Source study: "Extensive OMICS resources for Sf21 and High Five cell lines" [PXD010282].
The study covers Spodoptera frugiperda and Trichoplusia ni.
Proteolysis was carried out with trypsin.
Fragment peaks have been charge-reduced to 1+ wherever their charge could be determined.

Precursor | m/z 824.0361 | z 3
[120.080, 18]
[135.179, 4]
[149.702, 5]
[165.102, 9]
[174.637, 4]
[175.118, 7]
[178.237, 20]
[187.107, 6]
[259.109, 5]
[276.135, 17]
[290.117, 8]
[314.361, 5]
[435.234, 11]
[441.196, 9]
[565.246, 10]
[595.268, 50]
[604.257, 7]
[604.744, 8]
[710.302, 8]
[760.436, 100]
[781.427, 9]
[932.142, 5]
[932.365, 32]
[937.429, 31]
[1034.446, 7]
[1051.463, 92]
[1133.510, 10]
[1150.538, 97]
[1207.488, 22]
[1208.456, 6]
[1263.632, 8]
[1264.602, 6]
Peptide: FQSGDEQETNAIVNLNDC(+57.02)PYR 0.90
Mods: carbamidomethylation on C18
Theoretical neutral mass: 2469.0867 Da
Precursor mass error: -0.1 ppm
Share of listed intensity explained: 60%
Backbone bonds with an ion: 9 of 20
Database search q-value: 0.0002
Protein match: LOW QUALITY PROTEIN: laminin subunit alpha (LOC113499980, A0A7E5W722)
Location: 988-1008
Protein's organism: Trichoplusia ni
Observed mass: 2469.086 Da
Peak labels: y1 +R = 175.12, y3 +PY = 435.23, y4 +C(+57.02) = 595.27, y5 +D = 710.30, y7 +LN = 937.43, y8 +N = 1051.46, y9 +V = 1150.54, y10 +I = 1263.63, b2 +FQ = 276.14, b11 = 1207.49, y8-NH3 = 1034.45, y9-NH3 = 1133.51, b2-NH3 = 259.11, imm(F) = 120.08